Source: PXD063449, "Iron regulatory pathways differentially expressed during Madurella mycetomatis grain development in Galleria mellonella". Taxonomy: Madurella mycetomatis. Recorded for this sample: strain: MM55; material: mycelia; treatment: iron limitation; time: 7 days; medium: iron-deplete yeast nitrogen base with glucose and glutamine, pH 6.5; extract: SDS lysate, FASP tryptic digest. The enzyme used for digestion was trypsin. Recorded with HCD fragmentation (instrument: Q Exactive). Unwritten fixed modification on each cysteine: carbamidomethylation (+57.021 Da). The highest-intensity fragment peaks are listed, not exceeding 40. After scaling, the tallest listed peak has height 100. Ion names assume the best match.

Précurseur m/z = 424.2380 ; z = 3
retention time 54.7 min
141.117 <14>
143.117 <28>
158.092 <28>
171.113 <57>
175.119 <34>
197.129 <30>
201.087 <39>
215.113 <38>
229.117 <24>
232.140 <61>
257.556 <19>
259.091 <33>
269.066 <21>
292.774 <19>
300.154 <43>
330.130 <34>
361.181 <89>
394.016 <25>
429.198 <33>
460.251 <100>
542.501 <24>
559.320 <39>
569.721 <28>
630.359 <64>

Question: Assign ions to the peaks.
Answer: 143.117 is a2; 158.092 is y1-NH3; 171.113 is b2; 175.119 is y1; 201.087 is int. AE; 215.113 is y2-NH3; 229.117 is int. VE; 232.140 is y2; 259.091 is int. EE; 300.154 is b3; 330.130 is int. AEE; 361.181 is y3; 429.198 is b4; 460.251 is y4; 559.320 is y5; 630.359 is y6

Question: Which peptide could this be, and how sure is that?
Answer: VAEEIVAVVEGR (prob. 99%)

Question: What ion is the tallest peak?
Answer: m/z 460.251 = y4; the last 4 residues (VEGR), charge 1+.

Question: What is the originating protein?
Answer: Small ribosomal subunit protein uS7m (MMYC01_207522, A0A175VW51), residues 249 to 260.